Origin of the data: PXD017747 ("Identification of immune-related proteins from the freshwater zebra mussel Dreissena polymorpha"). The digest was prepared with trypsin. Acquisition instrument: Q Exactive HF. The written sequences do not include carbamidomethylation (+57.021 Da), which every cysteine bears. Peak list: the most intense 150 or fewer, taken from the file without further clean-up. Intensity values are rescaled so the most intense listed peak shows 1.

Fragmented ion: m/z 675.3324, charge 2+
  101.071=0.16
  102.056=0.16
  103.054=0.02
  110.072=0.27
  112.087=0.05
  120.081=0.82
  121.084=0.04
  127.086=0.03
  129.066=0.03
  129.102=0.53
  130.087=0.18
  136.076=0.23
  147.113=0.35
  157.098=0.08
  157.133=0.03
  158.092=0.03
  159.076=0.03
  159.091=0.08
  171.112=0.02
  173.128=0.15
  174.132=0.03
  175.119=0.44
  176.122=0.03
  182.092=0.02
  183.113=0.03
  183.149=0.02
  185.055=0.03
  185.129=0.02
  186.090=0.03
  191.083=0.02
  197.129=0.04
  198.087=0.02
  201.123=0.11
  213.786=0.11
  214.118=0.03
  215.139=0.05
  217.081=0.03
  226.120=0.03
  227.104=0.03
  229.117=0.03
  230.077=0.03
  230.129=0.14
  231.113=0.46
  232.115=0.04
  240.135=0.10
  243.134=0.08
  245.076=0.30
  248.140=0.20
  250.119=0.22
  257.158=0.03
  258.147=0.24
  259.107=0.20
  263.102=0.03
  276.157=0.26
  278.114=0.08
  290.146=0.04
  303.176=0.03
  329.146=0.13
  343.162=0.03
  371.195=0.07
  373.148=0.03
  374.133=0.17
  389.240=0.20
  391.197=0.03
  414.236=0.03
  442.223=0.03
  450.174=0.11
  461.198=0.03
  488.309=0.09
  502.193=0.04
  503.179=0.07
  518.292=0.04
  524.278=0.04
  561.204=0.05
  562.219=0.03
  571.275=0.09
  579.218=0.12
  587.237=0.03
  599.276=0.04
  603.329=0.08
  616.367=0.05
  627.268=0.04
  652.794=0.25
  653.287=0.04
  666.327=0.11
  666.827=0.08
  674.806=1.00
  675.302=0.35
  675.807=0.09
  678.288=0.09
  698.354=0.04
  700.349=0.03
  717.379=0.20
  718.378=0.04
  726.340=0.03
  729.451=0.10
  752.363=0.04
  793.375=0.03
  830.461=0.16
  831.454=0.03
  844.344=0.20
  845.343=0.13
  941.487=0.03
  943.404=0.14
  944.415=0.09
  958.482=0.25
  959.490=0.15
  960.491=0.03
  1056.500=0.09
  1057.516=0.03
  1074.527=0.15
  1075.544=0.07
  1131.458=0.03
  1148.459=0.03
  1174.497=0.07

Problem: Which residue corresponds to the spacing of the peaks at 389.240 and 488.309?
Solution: The residue mass of valine (V) is 99.068, which matches the gap of 99.069.

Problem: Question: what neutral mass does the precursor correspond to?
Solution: The value is 1348.650 Da, the product of (m/z − 1.00728) and 2.

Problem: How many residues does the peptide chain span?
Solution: 11 residues in total.

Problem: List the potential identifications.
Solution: QFDELNDVIEK
Assignment confidence: 99%

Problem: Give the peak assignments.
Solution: 147.113 [y1]; 276.157 [y2]; 389.240 [y3]; 488.309 [y4]; 603.329 [y5]; 717.379 [y6]; 830.461 [y7]; 129.102 [y1-H2O]; 130.087 [y1-NH3]; 258.147 [y2-H2O]; 700.349 [y6-NH3]; 941.487 [y8-H2O]; 1057.516 [y9-NH3]; 259.107 [b2-NH3]; 373.148 [b3-H2O]; 374.133 [b3-NH3]; 502.193 [b4-H2O]; 503.179 [b4-NH3]; 844.344 [b7-H2O]; 1056.500 [b9-H2O]; 101.071 [a1]; 248.140 [a2]; 666.327 [prec-H2O++]; 329.146 [int(NDV)]; 343.162 [int(LND)]; 102.056 [imm. E]; 120.081 [imm. F]; 121.084 [imm. F 13C]; 666.827 [prec-H2O++ 13C]; 718.378 [y6 13C]; 845.343 [b7-H2O 13C]

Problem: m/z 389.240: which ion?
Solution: The ion y3 gives the peak at m/z 389.240; it corresponds to the last 3 residues (IEK), charge 1+.